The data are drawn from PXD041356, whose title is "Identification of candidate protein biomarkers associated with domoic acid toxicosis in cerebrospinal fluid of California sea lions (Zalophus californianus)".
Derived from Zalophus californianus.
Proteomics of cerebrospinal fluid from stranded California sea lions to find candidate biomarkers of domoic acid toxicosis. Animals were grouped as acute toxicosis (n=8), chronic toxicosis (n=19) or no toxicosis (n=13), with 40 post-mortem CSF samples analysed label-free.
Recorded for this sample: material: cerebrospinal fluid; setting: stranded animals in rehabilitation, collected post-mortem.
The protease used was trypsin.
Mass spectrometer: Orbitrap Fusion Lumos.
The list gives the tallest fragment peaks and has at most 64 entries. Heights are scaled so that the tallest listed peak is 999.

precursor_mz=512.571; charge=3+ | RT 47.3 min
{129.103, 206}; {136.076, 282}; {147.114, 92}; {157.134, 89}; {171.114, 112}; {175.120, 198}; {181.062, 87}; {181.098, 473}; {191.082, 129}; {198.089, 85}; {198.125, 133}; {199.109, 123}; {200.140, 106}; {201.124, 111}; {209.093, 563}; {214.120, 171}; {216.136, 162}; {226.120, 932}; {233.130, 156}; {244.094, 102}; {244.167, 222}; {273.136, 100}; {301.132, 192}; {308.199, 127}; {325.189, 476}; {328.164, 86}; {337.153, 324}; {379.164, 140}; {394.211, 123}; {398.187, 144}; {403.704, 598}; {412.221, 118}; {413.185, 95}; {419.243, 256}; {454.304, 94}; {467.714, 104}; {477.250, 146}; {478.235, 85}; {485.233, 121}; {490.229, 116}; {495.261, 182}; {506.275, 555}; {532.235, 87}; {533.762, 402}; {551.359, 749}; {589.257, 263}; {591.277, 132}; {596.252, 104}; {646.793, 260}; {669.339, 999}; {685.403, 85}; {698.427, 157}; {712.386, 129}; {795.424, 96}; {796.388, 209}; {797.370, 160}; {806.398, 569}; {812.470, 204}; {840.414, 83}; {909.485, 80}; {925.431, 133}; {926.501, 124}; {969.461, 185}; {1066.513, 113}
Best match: EPQDPYHYSPFR, 99%
Modifications: none
Formula: C71H94N18O21
Calculated mass: 1534.6841 Da
Backbone bonds with an ion: 8 of 11
Protein: Clusterin (CLU, A0A6J2DAG9)
Protein positions: 198-209
Species: Zalophus californianus
Precursor neutral mass: 1534.691 Da
Order taken from the database: E1-Q3, P10-F11
Annotated peaks: 136.08 immonium Y, 175.12 y1+, 198.13 internal-PQ-CO, 199.11 a2+, 209.09 b2-H2O+, 226.12 internal-PQ, 244.09 internal-QD, 273.14 internal-YH-CO, 301.13 internal-YH, 337.15 b3-H2O+, 398.19 internal-PYH, 403.70 y6++, 419.24 y3+, 485.23 y7++, 506.28 y4+, 533.76 y8++, 591.28 y9++, 646.79 y10-NH3++, 669.34 y5+, 806.40 y6+, 969.46 y7+, 1066.51 y8+